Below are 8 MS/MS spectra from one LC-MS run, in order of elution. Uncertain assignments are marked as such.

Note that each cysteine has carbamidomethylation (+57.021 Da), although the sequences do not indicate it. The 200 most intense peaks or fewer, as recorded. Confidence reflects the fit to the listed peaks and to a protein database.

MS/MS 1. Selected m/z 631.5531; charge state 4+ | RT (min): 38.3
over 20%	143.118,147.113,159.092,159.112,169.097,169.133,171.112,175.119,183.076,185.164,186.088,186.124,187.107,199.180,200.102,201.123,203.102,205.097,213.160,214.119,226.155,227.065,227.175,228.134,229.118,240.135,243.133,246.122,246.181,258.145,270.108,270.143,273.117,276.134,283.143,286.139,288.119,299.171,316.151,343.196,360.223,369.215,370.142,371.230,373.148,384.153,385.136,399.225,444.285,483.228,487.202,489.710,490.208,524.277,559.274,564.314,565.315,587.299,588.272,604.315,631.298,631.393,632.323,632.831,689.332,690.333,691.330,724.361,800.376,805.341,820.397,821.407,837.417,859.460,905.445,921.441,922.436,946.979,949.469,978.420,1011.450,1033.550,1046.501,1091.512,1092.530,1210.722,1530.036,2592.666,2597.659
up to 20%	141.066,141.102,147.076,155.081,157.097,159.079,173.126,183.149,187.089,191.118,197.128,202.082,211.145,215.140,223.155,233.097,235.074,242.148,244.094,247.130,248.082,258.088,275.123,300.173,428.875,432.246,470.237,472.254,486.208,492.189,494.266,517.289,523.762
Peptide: SVEMHHEQLTEGVPGDNVGFNVK [0.99]
Mods: none; Molecular formula: C108H167N31O37S; Backbone bonds with an ion: 11 of 22
Peaks accounted for: {"147.113": "y1", "159.112": "a2", "169.097": "b2-H2O", "187.107": "b2", "246.181": "y2", "316.151": "b3", "343.196": "y3-NH3", "360.223": "y3", "489.710": "b8++", "490.208": "b8++ M+1", "523.762": "y10++", "564.314": "y5", "565.315": "y5 M+1", "588.272": "b10-NH3++", "837.417": "y16++", "949.469": "y9", "978.420": "b8", "1091.512": "b9"}

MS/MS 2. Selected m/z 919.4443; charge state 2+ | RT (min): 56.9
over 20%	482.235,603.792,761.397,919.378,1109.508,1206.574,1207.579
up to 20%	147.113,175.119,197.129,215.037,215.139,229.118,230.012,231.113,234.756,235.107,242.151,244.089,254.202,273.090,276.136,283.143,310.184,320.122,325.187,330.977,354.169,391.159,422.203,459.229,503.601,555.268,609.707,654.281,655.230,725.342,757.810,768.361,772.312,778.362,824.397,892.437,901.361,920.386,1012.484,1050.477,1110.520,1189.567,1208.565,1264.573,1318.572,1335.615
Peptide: GAIDFQPPSTGLGDYSGR [0.90]
Mods: none; Molecular formula: C80H120N22O28; Backbone bonds with an ion: 8 of 17
Peaks accounted for: {"175.119": "y1", "229.118": "internal-ID", "242.151": "b3", "276.136": "internal-FQ", "391.159": "internal-DFQ", "482.235": "y4", "555.268": "y11++", "603.792": "y12++", "654.281": "y6", "824.397": "y8", "1012.484": "y10", "1109.508": "y11", "1110.520": "y11 M+1", "1189.567": "y12-NH3", "1206.574": "y12", "1207.579": "y12 M+1"}

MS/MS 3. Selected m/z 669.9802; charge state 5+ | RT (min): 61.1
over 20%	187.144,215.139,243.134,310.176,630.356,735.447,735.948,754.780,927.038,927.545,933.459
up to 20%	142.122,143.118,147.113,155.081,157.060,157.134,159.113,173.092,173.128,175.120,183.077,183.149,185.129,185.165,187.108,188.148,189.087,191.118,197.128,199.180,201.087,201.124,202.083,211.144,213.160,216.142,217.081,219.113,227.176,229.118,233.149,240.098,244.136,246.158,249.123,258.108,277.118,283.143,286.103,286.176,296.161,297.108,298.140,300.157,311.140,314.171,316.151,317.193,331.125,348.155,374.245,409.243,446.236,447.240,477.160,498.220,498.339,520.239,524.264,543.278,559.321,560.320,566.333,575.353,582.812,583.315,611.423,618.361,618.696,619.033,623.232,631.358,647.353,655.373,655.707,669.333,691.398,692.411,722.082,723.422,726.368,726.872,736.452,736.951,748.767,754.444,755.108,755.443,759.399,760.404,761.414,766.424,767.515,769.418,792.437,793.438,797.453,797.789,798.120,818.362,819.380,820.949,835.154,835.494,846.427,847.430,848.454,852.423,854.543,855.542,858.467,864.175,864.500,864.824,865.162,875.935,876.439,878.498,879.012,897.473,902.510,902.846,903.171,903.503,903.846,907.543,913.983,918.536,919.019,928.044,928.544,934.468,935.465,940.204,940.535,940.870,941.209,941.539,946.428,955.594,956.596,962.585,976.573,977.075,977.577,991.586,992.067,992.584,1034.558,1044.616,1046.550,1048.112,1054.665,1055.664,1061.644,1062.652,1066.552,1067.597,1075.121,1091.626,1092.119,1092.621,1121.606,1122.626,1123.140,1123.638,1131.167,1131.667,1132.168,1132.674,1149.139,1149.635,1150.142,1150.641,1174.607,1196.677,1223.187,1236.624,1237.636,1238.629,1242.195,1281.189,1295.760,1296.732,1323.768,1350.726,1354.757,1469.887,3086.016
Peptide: TLLEAIDSIEPPKRPTDKPLRLPLQDVYK [0.90]
Mods: none; Molecular formula: C152H253N39O45; Backbone bonds with an ion: 14 of 28
Peaks accounted for: {"147.113": "y1", "187.144": "a2", "188.148": "a2 M+1", "197.128": "b2-H2O", "215.139": "b2", "216.142": "b2 M+1", "296.161": "internal-LEA-H2O", "298.140": "internal-IDS-H2O", "300.157": "internal-AID", "310.176": "y2", "314.171": "internal-LEA", "316.151": "internal-IDS", "409.243": "y3", "524.264": "y4", "566.333": "y9++", "722.082": "y18+++", "735.447": "y12++", "735.948": "y12++ M+1", "736.452": "y12++ M+2", "736.951": "y12++ M+3", "754.444": "y19+++", "754.780": "y19+++ M+1", "755.108": "y19+++ M+2", "755.443": "y19+++ M+3", "797.453": "y20+++", "797.789": "y20+++ M+1", "798.120": "y20+++ M+2", "835.154": "y21+++", "835.494": "y21+++ M+1", "864.175": "y22+++", "902.510": "y23+++", "902.846": "y23+++ M+1", "940.204": "y24+++", "940.535": "y24+++ M+1", "940.870": "y24+++ M+2", "941.209": "y24+++ M+3", "1122.626": "y19-NH3++", "1131.167": "y19++", "1131.667": "y19++ M+1", "1132.168": "y19++ M+2", "1132.674": "y19++ M+3", "1295.760": "y22++", "1323.768": "y11-H2O", "1469.887": "y12"}

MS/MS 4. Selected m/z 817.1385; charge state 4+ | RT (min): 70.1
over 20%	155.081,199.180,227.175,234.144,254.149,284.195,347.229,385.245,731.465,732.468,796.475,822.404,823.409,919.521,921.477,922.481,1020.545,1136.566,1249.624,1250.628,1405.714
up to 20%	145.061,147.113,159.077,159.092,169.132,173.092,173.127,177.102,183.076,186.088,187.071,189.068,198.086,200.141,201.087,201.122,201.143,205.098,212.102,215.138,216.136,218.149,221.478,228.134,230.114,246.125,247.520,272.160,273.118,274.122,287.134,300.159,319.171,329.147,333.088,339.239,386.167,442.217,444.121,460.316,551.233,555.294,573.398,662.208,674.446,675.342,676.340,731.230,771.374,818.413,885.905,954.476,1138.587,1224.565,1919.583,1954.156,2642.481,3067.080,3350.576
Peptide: EAEGCDCLQGFQITHSLGGGTGAGMGTLLISK [0.90]
Mods: only the fixed ones; Molecular formula: C136H221N39O48S3; Backbone bonds with an ion: 10 of 31
Peaks accounted for: {"147.113": "y1", "173.092": "a2", "183.076": "b2-H2O", "186.088": "internal-GAG", "201.087": "b2", "212.102": "internal-TGA-H2O", "216.136": "y2-H2O", "228.134": "internal-LGG", "230.114": "internal-TGA", "234.144": "y2", "254.149": "internal-GTL-H2O", "272.160": "internal-GTL", "273.118": "internal-GGGT", "287.134": "internal-GTGA", "333.088": "internal-GCD", "347.229": "y3", "385.245": "internal-GTLL", "460.316": "y4", "573.398": "y5", "662.208": "b6", "674.446": "y6", "731.465": "y7", "732.468": "y7 M+1", "919.521": "y9"}
Probable co-eluting peptide: LLGVNDVVFGEVASGR (2+), giving b2 227.175, b3 284.195, y3 319.171, y7 675.342, y9 921.477, y10 1020.545, y12 1249.624, y14 1405.714

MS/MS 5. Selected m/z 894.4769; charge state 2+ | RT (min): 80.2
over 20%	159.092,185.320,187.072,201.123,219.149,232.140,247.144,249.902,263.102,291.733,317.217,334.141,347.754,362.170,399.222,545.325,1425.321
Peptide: VFDALNDINQLEVGIK [0.90]
Mods: none; Molecular formula: C80H130N20O26; Backbone bonds with an ion: 4 of 15
Peaks accounted for: {"187.072": "internal-DA", "219.149": "a2", "247.144": "b2", "263.102": "internal-FD", "317.217": "y3", "334.141": "internal-FDA", "362.170": "b3", "399.222": "internal-LEVG", "545.325": "y5"}

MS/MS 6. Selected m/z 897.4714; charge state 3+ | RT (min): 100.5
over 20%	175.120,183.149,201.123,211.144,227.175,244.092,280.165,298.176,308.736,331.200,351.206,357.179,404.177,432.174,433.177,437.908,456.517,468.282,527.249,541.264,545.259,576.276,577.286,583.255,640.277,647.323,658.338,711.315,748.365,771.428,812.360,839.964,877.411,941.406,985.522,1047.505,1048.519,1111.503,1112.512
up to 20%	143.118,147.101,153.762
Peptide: STNEILLLDVAPLSLGIETAGGMM[Oxidation]TK [0.45] / STNEILLLDVAPLSLGIETAGGM[Oxidation]MTK [0.45]
The peaks do not settle the modification site.
Peaks accounted for (best match): {"280.165": "internal-PLS-H2O", "298.176": "internal-PLS", "357.179": "internal-NEI", "404.177": "a4", "432.174": "b4", "433.177": "b4 M+1", "468.282": "internal-PLSLG", "527.249": "b5-H2O", "545.259": "b5", "576.276": "y6-CH4SO", "583.255": "y5", "640.277": "y6", "658.338": "b6", "711.315": "y7", "748.365": "y8-CH4SO", "771.428": "b7", "812.360": "y8", "877.411": "y9-CH4SO", "941.406": "y9", "1047.505": "y11-CH4SO", "1111.503": "y11", "1112.512": "y11 M+1"}

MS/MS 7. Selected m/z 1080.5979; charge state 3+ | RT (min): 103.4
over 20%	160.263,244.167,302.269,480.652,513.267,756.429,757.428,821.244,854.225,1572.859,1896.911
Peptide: VLDGQLPVNHAILGNLQDVFNLLPNLSTPK [0.60]
Peaks accounted for: {"244.167": "y2", "513.267": "b5", "756.429": "y7", "757.428": "y7 M+1"}

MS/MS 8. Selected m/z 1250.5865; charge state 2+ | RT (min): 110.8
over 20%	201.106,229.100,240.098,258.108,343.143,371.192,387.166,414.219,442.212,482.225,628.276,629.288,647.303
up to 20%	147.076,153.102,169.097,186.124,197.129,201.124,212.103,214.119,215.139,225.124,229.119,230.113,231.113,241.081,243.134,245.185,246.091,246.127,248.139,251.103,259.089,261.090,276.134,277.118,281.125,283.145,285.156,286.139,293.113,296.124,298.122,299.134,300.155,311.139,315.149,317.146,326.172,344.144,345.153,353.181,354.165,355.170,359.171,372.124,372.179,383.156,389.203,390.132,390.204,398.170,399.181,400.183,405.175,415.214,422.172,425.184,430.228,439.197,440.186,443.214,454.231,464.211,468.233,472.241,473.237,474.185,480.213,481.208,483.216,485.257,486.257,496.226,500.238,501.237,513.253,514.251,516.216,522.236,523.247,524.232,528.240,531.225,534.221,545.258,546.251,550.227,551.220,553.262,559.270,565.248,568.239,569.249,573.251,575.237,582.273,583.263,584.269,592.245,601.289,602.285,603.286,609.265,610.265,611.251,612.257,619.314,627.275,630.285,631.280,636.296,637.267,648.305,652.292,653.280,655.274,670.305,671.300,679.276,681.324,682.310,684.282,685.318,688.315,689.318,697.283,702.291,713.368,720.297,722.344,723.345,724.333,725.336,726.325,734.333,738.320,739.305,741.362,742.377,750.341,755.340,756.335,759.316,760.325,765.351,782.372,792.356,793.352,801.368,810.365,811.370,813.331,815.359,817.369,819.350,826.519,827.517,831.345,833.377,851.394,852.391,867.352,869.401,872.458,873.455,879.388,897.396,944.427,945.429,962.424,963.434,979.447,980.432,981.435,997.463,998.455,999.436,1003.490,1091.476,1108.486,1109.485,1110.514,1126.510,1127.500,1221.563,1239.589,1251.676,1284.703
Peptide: EIEQFYSTQIEEMPMNVADLI [0.99]
Mods: none; Molecular formula: C110H170N24O38S2; Backbone bonds with an ion: 12 of 20
Peaks accounted for: {"215.139": "a2", "225.124": "b2-H2O", "243.134": "b2", "245.185": "y2", "285.156": "internal-NVA", "286.139": "internal-VAD", "299.134": "internal-STQ-H2O", "300.155": "internal-ADL", "317.146": "internal-STQ", "343.143": "internal-PMN", "344.144": "internal-PMN M+1", "353.181": "internal-IEQ-H2O", "354.165": "b3-H2O", "355.170": "b3-H2O M+1", "371.192": "internal-IEQ", "372.124": "internal-EEM-H2O", "372.179": "b3", "387.166": "internal-EQF-H2O", "390.132": "internal-EEM", "398.170": "internal-FYS", "400.183": "internal-NVAD", "405.175": "internal-EQF", "430.228": "internal-STQI", "439.197": "internal-QFY", "442.212": "internal-PMNV", "443.214": "internal-PMNV M+1", "472.241": "a4", "474.185": "internal-MPMN", "480.213": "internal-YSTQ", "482.225": "b4-H2O", "483.216": "b4-NH3", "500.238": "b4", "501.237": "b4 M+1", "513.253": "internal-PMNVA", "514.251": "internal-PMNVA M+1", "568.239": "internal-EQFY", "619.314": "a5", "628.276": "internal-PMNVAD", "629.288": "b5-H2O", "647.303": "b5", "648.305": "b5 M+1", "782.372": "a6", "792.356": "b6-H2O", "810.365": "b6", "811.370": "b6 M+1", "869.401": "a7", "872.458": "y8", "873.455": "y8 M+1", "879.388": "b7-H2O", "897.396": "b7", "980.432": "b8-H2O", "981.435": "b8-H2O M+1", "998.455": "b8", "1003.490": "y9", "1108.486": "b9-H2O", "1109.485": "b9-H2O M+1", "1126.510": "b9", "1221.563": "b10-H2O", "1239.589": "b10"}

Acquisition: Source species: Madurella mycetomatis. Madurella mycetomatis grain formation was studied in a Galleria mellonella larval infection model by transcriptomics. Sample details: strain: MM55; material: mycelia; treatment: iron limitation; time: 7 days; medium: iron-deplete yeast nitrogen base with glucose and glutamine, pH 6.5; extract: SDS lysate, FASP tryptic digest. Protein digestion was performed with trypsin. Spectra from Q Exactive, fragmentation method HCD.